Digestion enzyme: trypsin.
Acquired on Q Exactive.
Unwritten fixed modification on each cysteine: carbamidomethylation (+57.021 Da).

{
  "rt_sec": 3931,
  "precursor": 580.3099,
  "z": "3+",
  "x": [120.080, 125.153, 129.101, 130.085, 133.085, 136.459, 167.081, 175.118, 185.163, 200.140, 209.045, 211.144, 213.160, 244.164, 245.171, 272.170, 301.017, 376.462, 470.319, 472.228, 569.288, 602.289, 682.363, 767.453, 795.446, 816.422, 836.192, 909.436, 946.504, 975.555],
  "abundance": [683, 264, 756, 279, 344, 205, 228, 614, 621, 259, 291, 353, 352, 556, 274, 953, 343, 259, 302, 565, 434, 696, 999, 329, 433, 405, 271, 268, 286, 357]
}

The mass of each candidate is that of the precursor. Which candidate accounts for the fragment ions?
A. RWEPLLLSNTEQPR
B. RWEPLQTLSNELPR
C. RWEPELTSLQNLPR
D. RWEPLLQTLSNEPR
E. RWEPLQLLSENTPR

D; RWEPLLQTLSNEPR. Matched b and y ions per candidate: 6 for A, 5 for B, 4 for C, 8 for D and 6 for E.

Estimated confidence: 99%
Fragment annotation:
| m/z | ion |
|---|---|
| 175.118 | y1+ |
| 272.170 | y2+ |
| 602.289 | y5+ |
| 816.422 | y7+ |
| 472.228 | b3+ |
| 569.288 | b4+ |
| 682.363 | b5+ |
| 795.446 | b6+ |
| 767.453 | a6+ |